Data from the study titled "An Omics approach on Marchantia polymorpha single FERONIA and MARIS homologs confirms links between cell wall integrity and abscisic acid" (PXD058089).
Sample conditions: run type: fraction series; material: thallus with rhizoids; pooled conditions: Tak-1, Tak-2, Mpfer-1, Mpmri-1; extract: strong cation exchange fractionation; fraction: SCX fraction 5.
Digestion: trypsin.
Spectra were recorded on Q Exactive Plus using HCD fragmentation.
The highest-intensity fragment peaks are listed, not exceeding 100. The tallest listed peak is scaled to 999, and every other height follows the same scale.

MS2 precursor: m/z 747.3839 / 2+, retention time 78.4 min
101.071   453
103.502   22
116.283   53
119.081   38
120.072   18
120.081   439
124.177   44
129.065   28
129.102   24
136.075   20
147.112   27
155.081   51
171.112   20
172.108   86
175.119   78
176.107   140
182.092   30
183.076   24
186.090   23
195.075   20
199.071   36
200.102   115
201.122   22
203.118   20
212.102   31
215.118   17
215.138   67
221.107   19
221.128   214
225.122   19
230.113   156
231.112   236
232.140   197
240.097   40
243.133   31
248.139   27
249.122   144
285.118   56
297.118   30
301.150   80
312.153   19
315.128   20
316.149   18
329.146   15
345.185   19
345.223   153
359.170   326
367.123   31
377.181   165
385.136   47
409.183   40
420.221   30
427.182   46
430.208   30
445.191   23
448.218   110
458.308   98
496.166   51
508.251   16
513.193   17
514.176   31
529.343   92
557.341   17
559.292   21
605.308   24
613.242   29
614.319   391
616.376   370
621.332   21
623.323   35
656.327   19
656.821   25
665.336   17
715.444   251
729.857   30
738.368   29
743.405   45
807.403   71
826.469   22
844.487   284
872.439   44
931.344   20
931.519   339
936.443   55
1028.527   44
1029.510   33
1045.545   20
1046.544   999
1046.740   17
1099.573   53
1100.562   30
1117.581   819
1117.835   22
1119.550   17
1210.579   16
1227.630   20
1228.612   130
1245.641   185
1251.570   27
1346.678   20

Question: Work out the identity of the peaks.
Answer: 101.071 = imm Q | 120.081 = imm F | 171.112 = int(LG) | 172.108 = int(QA-CO) | 175.119 = y1 | 200.102 = int(QA) | 212.102 = int(TQ-H2O) | 221.128 = a2 | 230.113 = int(TQ) | 231.112 = b2-H2O | 232.140 = y2 | 249.122 = b2 | 301.150 = int(TQA) | 315.128 = int(QAN(deam)) | 316.149 = int(SEV) | 345.223 = y3 | 359.170 = b3-H2O | 377.181 = b3 | 420.221 = a4 | 430.208 = b4-H2O | 448.218 = b4 | 458.308 = y4 | 529.343 = y5 | 559.292 = y11++ | 614.319 = y12-H2O++ | 616.376 = y6 | 623.323 = y12++ | 665.336 = y13-NH3++ | 715.444 = y7 | 826.469 = y8-H2O | 844.487 = y8 | 931.519 = y9 | 1028.527 = y10-H2O | 1029.510 = y10-NH3 | 1046.544 = y10 | 1099.573 = y11-H2O | 1100.562 = y11-NH3 | 1117.581 = y11 | 1227.630 = y12-H2O | 1228.612 = y12-NH3 | 1245.641 = y12 | 1346.678 = y13

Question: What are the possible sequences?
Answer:
* FTQAN(deam)SEVSALLGR [firm]

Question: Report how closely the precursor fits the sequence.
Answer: That is an error of +0.7 ppm, since the calculated m/z is 747.3834.

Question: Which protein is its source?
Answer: ATP synthase subunit beta (AXG93_1502s1050, A0A176WFE7), residues 342 to 355.

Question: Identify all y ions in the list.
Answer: y1, y2, y3, y4, y5, y6, y7, y8, y9, y10, y11, y12 and y13.

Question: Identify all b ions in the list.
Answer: b2, b3 and b4.